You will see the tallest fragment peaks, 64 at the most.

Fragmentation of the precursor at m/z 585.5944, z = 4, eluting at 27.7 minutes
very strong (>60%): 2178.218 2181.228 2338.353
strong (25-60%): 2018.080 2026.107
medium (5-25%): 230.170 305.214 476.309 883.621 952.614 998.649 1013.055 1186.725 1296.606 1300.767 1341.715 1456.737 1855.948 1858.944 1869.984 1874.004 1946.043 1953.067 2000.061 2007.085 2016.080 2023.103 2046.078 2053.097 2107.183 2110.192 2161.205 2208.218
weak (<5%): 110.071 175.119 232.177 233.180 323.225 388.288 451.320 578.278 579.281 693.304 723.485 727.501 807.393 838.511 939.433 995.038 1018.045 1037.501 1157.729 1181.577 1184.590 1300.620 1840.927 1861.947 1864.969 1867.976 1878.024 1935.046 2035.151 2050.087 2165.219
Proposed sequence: (+304.21)-SESGK(+304.21)EDDK(+304.21)K(+304.21), 90%
Modifications: a TMTpro tag on the N-terminus, a TMTpro tag on K5, a TMTpro tag on K9 and a TMTpro tag on K10; Molecular formula: C76[13C]28H175N17[15N]8O33; Monoisotopic mass: 2338.3486 Da; Precursor error: -0.1 ppm; Intensity explained: 5%; Bonds covered: 3 of 9; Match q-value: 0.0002; From protein: Translocation protein SEC62 (Sec62, Q7TP42); Protein positions: 322-331; Protein's organism: Rattus norvegicus; Observed mass: 2338.348 Da
Ion assignments: 305.21 -> intact tag | 451.32 -> y1 | 883.62 -> y2 | 998.65 -> y3 | 1341.72 -> b7 | 1456.74 -> b8

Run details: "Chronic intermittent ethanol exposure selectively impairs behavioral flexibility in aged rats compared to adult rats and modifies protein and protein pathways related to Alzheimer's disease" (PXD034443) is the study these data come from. Sample species: Rattus norvegicus. The sample: material: hippocampus; time: aged (70 weeks old at start); tmt mix: ethanol gavage and water gavage rats; fraction: 1. Digested with trypsin. Which instrument? Q Exactive HF.